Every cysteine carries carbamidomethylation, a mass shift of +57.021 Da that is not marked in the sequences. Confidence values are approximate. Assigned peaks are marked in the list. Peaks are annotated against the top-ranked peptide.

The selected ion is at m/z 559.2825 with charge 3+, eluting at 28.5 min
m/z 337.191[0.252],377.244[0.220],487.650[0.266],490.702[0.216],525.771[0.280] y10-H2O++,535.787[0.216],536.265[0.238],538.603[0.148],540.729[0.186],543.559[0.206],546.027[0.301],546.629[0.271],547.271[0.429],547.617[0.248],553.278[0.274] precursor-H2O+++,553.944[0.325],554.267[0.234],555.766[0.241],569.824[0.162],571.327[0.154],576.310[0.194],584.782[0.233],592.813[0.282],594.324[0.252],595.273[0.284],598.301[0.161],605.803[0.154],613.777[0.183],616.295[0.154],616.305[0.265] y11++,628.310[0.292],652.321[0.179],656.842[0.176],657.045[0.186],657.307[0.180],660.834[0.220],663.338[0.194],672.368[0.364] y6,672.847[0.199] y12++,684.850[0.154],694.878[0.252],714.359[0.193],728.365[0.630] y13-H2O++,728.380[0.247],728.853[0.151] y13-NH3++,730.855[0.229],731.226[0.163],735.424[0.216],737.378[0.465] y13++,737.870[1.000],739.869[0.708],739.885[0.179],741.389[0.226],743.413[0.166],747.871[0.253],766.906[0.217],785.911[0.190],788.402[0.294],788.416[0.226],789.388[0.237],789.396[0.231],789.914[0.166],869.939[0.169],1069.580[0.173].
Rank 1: TTEIYHTTGPEAISR
P(correct): 0.90
Other possibilities: none
PTMs: none; Chemical formula: C72H114N20O26; Precursor mass error: +2.6 ppm; Intensity explained: 16%; Cleavages seen: 4 of 14; Protein match: RmlD-like substrate binding domain-containing protein (NEF87_004321, A0ABY6HXE6); Location: 215-229; Species: Candidatus Lokiarchaeum; Neutral mass: 1674.826 Da; Residues the ladder does not order: Y5-G9, P10-R15

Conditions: The sample under study is from Candidatus Lokiarchaeum ossiferum. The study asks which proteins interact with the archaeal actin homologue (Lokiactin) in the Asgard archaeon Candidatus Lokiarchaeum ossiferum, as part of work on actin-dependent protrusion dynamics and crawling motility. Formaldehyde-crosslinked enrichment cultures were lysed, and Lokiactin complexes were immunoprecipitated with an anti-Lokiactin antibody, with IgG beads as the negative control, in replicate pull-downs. Sample details: material: formaldehyde-crosslinked cell lysate; treatment: IgG beads (control); extract: immunoprecipitation, on-bead digest. Proteolysis: trypsin. MS instrument: timsTOF HT.